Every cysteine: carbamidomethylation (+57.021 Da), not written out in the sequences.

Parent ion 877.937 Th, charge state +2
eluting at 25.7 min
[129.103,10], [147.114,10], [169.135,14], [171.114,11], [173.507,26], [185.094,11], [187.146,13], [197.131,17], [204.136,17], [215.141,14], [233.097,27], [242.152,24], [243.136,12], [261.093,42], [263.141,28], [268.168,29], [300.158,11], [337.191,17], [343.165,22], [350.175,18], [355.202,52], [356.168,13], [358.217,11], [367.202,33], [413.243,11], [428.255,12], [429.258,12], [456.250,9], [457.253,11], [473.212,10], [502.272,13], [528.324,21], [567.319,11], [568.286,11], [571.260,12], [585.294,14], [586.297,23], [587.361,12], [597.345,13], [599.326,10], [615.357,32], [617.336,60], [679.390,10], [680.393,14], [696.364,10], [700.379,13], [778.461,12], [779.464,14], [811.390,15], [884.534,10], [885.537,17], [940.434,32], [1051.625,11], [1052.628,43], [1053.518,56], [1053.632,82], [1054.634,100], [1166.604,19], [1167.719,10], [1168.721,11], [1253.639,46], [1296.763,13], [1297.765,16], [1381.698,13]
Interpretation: EMLQSIIEDESIYGK, 99%
Monoisotopic mass: 1753.8444 Da
Bond coverage: 12 of 14
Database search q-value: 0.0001
From protein: Eukaryotic translation initiation factor 3 subunit A (RPG1, P38249)
Position in protein: 365-379
Protein's organism: Saccharomyces cerevisiae
Precursor neutral mass: 1753.859 Da
Order not shown by the fragments: E1-M2, S11-I12
Labelled peaks:
129.10  y1-H2O
147.11  y1
204.14  y2
233.10  a2
261.09  b2
350.18  y3-NH3
356.17  b3-H2O
367.20  y3
567.32  y5
571.26  b5-H2O
696.36  y6
811.39  y7
940.43  y8
1053.52  y9
1166.60  y10
1253.64  y11
1381.70  y12

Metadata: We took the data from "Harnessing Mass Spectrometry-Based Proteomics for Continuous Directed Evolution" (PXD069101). The sample was taken from Saccharomyces cerevisiae. Sample details: method: nano C18 LC, Orbitrap Fusion DDA, label-free. Protein digestion was performed with trypsin. Precursors were fragmented using HCD.